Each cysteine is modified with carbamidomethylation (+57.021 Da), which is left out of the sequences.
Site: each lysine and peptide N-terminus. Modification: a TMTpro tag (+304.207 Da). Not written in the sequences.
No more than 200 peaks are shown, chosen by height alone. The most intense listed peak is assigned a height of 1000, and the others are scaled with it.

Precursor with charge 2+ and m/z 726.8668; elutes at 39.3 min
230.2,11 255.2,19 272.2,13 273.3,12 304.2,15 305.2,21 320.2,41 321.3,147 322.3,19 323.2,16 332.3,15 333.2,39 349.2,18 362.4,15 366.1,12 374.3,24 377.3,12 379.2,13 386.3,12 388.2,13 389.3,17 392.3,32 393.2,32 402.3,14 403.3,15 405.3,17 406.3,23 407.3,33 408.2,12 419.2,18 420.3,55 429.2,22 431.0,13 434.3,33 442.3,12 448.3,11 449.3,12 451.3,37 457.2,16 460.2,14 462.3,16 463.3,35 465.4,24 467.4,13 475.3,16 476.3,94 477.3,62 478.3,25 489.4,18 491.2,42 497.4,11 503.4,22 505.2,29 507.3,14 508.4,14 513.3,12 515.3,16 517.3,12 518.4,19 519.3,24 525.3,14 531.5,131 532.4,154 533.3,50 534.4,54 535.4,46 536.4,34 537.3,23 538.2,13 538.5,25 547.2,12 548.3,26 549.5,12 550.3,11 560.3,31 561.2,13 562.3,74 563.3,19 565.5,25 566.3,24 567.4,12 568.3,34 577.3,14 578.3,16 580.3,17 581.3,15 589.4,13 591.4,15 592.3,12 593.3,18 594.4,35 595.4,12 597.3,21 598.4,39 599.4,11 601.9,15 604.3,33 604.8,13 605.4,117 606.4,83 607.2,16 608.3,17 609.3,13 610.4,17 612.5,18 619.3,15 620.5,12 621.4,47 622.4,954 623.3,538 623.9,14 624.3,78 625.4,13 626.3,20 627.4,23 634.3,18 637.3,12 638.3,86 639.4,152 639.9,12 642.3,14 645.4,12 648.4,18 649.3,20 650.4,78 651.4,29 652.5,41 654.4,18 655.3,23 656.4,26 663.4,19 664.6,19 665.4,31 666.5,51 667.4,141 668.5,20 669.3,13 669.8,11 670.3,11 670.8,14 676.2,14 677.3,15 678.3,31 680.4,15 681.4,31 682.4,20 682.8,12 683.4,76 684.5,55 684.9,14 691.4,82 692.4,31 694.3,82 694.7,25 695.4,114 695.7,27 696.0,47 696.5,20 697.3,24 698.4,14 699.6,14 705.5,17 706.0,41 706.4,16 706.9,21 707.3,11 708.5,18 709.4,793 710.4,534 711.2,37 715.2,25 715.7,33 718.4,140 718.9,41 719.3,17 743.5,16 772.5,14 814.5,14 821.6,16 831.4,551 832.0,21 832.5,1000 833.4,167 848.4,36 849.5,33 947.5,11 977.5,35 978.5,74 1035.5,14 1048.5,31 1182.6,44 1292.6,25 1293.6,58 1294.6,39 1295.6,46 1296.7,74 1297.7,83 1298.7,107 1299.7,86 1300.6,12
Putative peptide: TTDPEEGFPR 0.80
Measured neutral mass: 1451.719 Da
Peaks accounted for: y4 476.3, y5 605.4, y7 831.4, b1 406.3, b3 622.4, b5 848.4, b6 977.5, b3-H2O 604.3, a3 594.4, a4 691.4

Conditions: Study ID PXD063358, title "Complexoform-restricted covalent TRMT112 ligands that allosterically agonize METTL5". Material from Homo sapiens was analysed. Recorded for this sample: strain: Ramos; material: cells; extract: streptavidin enrichment of probe-labelled proteins (protein-directed ABPP); method: TMT multiplex, MS3, Orbitrap; multiplexed conditions: DMSO or competitors FWG-1A, FWG-1B, FWG-2A, FWG-2B (50 µM, 3 h) followed by alkyne probes FWG-3A, FWG-3B, FWG-4A, FWG-4B (10 µM, 1 h); fraction: 03. Digestion: trypsin. For these spectra the fragmentation method was CID. MS2 resolution: low (0.5 m/z tolerance).